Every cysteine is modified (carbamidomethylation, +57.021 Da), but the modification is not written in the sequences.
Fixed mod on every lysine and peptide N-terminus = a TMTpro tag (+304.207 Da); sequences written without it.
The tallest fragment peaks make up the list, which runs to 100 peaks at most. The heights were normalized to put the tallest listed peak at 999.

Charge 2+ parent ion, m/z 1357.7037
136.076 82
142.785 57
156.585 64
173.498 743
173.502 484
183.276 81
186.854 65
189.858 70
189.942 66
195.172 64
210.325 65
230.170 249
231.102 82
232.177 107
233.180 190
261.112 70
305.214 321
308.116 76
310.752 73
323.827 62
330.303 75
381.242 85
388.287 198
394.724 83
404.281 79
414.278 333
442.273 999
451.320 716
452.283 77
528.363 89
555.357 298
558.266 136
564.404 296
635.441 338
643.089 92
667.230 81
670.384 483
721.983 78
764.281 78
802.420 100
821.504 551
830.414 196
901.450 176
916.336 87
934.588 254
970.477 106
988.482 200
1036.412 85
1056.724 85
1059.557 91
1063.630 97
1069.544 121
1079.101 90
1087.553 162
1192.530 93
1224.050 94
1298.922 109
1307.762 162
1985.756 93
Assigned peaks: 451.320: y1 +K, 564.404: y2 +L, 635.441: y3 +A, 821.504: y5 +GE, 934.588: y6 +I, 1063.630: y7 +E, 442.273: b1 +H, 555.357: b2 +I, 670.384: b3 +D, 830.414: b4 +C, 901.450: b5 +A, 988.482: b6 +S, 1087.553: b7 +V, 970.477: b6-18, 1069.544: b7-18, 414.278: a1, 802.420: a4, 1059.557: a7, 136.076: immonium Y, 305.214: whole tag
Top hit: HIDCASVYGNETEIGEALK (0.99)
Modifications: only the fixed ones
Molecular formula: C105[13C]14H190N26[15N]4O39S
Theoretical neutral mass: 2713.3878 Da
Neutral mass: 2713.393 Da
Order not shown by the fragments: Y8-T12, G15-E16

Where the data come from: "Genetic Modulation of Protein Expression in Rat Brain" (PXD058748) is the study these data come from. Origin (species): Rattus norvegicus. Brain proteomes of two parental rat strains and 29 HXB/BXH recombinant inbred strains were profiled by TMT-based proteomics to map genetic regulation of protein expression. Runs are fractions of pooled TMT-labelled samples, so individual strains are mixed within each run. Recorded for this sample: material: whole brain. Digest: trypsin. Spectra were acquired by HCD fragmentation; the instrument was Orbitrap Fusion.